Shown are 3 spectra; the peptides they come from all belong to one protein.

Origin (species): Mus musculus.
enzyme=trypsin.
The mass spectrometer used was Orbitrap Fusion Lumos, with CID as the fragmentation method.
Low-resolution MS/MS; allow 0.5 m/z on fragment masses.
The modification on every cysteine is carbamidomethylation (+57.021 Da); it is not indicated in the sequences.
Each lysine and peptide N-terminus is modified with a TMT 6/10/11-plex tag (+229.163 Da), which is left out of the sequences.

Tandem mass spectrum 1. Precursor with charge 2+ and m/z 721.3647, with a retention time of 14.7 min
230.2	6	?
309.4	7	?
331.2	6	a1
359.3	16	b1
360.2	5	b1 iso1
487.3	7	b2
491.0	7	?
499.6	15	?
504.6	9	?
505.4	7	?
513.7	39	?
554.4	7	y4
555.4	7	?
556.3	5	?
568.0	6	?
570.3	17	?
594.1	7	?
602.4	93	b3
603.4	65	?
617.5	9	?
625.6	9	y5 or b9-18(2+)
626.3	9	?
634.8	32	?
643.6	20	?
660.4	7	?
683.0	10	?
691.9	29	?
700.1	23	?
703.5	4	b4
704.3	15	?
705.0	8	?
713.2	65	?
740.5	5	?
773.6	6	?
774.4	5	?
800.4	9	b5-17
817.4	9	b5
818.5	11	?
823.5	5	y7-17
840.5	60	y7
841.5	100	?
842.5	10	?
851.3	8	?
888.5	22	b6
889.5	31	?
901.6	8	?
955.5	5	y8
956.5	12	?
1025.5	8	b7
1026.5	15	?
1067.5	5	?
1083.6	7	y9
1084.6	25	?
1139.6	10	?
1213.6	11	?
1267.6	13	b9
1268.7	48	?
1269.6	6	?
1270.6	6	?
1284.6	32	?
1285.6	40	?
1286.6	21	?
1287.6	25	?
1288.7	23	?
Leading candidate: EQDTNAHLER
Probability correct: 0.99

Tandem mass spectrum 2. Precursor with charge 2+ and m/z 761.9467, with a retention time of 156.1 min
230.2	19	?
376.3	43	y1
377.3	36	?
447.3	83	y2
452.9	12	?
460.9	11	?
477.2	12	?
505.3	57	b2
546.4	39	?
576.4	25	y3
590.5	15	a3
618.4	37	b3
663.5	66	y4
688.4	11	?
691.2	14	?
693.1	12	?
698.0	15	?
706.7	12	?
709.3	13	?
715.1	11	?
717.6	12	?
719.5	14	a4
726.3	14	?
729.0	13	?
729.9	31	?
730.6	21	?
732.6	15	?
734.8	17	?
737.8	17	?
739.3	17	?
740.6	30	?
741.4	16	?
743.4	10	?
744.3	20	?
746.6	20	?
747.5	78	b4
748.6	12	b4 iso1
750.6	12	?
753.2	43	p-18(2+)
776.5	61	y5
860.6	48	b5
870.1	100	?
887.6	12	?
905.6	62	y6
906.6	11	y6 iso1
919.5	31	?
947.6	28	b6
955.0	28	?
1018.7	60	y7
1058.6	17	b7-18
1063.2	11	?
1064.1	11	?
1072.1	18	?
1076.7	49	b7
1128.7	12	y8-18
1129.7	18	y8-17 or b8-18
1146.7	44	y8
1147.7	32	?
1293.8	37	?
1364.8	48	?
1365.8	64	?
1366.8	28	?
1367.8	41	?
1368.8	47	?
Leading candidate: FQLELSEAK
Probability correct: 0.99

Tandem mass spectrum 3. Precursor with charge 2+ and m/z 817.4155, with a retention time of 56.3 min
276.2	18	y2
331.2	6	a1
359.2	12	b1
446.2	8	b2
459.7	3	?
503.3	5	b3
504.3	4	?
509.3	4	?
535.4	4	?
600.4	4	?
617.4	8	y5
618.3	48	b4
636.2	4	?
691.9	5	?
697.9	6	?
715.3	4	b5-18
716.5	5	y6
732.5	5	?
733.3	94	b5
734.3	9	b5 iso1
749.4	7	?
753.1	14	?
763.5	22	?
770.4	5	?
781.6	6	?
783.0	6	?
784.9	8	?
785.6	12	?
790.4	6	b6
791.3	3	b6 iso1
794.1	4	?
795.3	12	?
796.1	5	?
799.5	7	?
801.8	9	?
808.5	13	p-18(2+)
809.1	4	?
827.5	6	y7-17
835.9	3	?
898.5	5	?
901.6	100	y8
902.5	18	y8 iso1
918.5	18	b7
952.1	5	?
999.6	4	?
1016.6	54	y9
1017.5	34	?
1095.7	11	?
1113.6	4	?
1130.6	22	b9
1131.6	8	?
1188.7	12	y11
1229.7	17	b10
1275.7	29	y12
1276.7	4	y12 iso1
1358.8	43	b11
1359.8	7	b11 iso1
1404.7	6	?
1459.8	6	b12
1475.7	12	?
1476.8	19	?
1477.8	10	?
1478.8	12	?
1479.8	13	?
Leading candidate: ESGDDGQVIVETR
Probability correct: 0.99

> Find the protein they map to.
Myosin, heavy chain 15 (Myh15, E9Q264).